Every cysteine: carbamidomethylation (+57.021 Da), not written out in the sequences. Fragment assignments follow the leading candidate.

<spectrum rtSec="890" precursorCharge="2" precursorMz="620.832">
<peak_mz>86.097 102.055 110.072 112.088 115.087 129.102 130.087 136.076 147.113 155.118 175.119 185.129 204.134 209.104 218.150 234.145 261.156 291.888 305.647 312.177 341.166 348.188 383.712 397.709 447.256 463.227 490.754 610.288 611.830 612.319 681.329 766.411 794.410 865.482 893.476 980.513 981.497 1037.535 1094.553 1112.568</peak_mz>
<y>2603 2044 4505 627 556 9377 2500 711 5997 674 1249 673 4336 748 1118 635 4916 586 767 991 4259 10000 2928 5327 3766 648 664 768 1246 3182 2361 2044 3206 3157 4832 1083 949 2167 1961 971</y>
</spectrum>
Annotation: [(147.113, "y1 +K"), (204.134, "y2 +G"), (261.156, "y3 +G"), (348.188, "y4 +S"), (447.256, "y5 +V"), (610.288, "b6"), (305.647, "b6 2+"), (681.329, "b7 +A"), (341.166, "b7 2+"), (794.410, "b8 +I"), (397.709, "b8 2+"), (893.476, "b9 +V"), (980.513, "b10 +S"), (490.754, "b10 2+"), (1037.535, "b11 +G"), (1094.553, "b12 +G"), (129.102, "y1-H2O"), (130.087, "y1-NH3"), (766.411, "a8"), (865.482, "a9"), (611.830, "prec-H2O 2+"), (612.319, "prec-NH3 2+"), (185.129, "internal AI"), (209.104, "internal HA"), (86.097, "immonium L/I"), (110.072, "immonium H"), (112.088, "immonium R-NH3")]
Likeliest peptide: RMGHAGAIVSGGK - very strong
Elemental formula: C51H89N19O15S | Monoisotopic mass: 1239.6506 Da | Explained intensity: 86% | Bonds covered: 7 of 12 | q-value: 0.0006

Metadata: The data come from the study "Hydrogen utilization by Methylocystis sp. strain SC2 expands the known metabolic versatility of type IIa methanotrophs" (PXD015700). Sample source (organism): Methylocystis hydrogenophila. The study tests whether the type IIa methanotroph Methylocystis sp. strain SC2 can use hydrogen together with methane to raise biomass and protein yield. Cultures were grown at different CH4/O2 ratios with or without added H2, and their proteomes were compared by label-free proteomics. Experimental condition: strain: SC2; material: cells. The digest was prepared with trypsin. Which instrument? Q Exactive.